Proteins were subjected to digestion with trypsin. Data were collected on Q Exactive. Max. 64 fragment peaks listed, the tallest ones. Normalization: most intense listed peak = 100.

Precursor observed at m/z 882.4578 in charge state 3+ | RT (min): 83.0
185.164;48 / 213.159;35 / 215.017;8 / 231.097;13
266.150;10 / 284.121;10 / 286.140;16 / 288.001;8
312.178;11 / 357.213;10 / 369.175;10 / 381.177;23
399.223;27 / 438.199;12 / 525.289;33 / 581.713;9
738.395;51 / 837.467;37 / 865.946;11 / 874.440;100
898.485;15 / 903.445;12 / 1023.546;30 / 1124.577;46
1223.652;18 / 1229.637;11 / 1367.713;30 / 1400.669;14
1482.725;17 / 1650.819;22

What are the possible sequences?
1) LVADVTELGPPADGSVTWVNVGGVHR [99%]

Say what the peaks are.
* 185.16 = a(2)
* 213.16 = b(2)
* 231.10 = internal-TE
* 266.15 = internal-PPA
* 284.12 = internal-PAD
* 286.14 = internal-VAD
* 312.18 = y(2)
* 381.18 = internal-PPAD
* 399.22 = b(4)
* 438.20 = internal-PPADG
* 525.29 = y(5)
* 738.40 = y(7)
* 837.47 = y(8)
* 865.95 = y(17)-NH3(2+)
* 874.44 = y(17)(2+)
* 898.49 = b(9)
* 1023.55 = y(9)
* 1124.58 = y(10)
* 1223.65 = y(11)
* 1367.71 = y(13)
* 1482.73 = y(14)
* 1650.82 = y(16)

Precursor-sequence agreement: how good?
The mass error is -3.5 ppm, as the calculated m/z is 882.4609.

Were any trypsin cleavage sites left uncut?
No, none.

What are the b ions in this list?
b2, b4 and b9.

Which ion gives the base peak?
The peak at m/z 874.440 is the ion y(17)(2+), which here means the last 17 residues (PPADGSVTWVNVGGVHR), charge 2+.